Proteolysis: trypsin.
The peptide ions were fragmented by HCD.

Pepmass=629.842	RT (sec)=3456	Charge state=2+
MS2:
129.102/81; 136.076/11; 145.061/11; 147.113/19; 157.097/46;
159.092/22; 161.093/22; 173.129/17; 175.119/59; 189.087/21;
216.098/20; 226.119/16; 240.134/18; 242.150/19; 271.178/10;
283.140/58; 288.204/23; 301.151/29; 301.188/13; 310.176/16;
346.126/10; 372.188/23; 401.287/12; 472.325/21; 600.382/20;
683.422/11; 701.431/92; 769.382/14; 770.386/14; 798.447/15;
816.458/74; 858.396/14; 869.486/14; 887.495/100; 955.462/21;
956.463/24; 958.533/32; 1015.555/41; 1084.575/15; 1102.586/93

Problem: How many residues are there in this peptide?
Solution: 12 residues.

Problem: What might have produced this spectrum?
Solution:
1. [Carbamyl]-LSGAADTQALLR: 99%

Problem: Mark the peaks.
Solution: a1 (129.102), internal SG (145.061), b1 (157.097), y1 (175.119), internal SGA (216.098), b2-H2O (226.119), y2-NH3 (271.178), b3-H2O (283.140), y2 (288.204), b3 (301.151), b4 (372.188), y3 (401.287), y4 (472.325), y5 (600.382), y6-H2O (683.422), y6 (701.431), y7-H2O (798.447), y7 (816.458), b9 (858.396), y8-H2O (869.486), y8 (887.495), y9 (958.533), y10 (1015.555), y11 (1102.586)

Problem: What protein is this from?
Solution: T-cell surface glycoprotein CD3 delta chain (CD3D, P04234), residues 133 to 144.

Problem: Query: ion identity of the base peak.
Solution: The annotation at m/z 887.495 is y8, which stands for the last 8 residues (ADTQALLR), charge 1+.

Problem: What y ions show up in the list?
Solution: y1, y2, y3, y4, y5, y6, y7, y8, y9, y10 and y11.